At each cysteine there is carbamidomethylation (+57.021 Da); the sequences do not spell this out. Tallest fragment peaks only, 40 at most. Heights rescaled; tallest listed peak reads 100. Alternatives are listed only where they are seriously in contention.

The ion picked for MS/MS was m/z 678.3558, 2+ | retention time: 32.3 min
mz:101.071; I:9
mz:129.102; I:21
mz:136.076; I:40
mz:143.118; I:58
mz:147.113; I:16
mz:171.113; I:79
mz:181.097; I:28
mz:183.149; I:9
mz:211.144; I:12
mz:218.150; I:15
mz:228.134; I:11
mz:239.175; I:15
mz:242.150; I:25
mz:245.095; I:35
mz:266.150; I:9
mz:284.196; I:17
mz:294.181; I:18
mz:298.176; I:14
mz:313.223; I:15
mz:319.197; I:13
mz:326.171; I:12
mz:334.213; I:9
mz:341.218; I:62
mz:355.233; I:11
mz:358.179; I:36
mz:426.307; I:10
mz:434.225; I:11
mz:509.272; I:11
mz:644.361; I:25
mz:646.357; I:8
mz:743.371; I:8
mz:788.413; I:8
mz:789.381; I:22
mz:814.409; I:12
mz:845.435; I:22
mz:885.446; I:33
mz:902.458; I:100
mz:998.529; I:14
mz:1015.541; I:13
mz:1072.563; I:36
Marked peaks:
101.071,imm Q
129.102,y1-H2O
136.076,imm Y
147.113,y1
181.097,b2-CH4SO
218.150,y2
245.095,b2
294.181,b3-CH4SO
358.179,b3
509.272,y4
646.357,precursor-CH4SO²⁺
743.371,y6
814.409,y7
885.446,y8
998.529,y9
What it could be:
#1 M(ox)PLIAAYAYQAK | secure
Mods: oxidation on M1
Elemental formula: C63H98N14O17S
Monoisotopic mass: 1354.6955 Da
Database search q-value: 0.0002
From protein: Citrate synthase (prpC, L7VRG3)
Protein's organism: Thermoclostridium stercorarium
Precursor neutral mass: 1354.697 Da
Order not fixed by the main ion series: M1-P2, Y7-A8, Y9-Q10

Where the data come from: Sample details: organism: SEM1b microbial consortium (Ruminiclostridium thermocellum, Coprothermobacter proteolyticus, Methanothermobacter thermautotrophicus and others); material: cells from culture; medium: spruce cellulose medium; time: 23 h. The protein sample was treated with trypsin for digestion. Spectra were acquired by HCD fragmentation; the instrument was Q Exactive.